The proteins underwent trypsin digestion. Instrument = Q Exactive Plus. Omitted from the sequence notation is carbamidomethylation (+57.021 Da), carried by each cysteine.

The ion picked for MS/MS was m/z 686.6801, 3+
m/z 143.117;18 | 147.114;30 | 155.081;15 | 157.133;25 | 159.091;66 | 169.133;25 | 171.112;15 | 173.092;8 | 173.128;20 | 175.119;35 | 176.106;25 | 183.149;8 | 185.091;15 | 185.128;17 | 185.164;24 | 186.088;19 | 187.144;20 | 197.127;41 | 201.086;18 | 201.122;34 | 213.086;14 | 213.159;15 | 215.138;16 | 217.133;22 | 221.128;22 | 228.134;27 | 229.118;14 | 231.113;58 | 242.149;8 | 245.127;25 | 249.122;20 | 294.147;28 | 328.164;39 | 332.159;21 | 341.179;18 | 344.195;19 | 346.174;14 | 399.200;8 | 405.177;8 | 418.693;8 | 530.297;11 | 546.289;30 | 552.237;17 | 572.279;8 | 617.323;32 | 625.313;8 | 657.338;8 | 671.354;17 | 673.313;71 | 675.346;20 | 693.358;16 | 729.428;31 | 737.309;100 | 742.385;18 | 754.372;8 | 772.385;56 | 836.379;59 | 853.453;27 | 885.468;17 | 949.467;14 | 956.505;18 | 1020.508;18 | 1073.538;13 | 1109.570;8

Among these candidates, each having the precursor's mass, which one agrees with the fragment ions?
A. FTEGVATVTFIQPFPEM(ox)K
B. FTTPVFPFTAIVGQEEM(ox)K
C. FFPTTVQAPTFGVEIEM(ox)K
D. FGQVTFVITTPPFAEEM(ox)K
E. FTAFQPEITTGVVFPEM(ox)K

Result: B, FTTPVFPFTAIVGQEEM(ox)K.

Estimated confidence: almost certain
Annotation:
m/z 147.114: y1
m/z 221.128: a2
m/z 231.113: b2-H2O
m/z 249.122: b2
m/z 294.147: y2
m/z 328.164: int. PFT-H2O
m/z 332.159: b3-H2O
m/z 344.195: int. PVF
m/z 346.174: int. PFT
m/z 405.177: y3-H2O
m/z 418.693: y7^2+
m/z 530.297: int. PFTAI
m/z 546.289: b5
m/z 552.237: y4
m/z 673.313: y6-CH4SO
m/z 675.346: b6-H2O
m/z 693.358: b6
m/z 737.309: y6
m/z 772.385: y7-CH4SO
m/z 836.379: y7
m/z 885.468: y8-CH4SO
m/z 949.467: y8
m/z 956.505: y9-CH4SO
m/z 1020.508: y9
m/z 1109.570: b10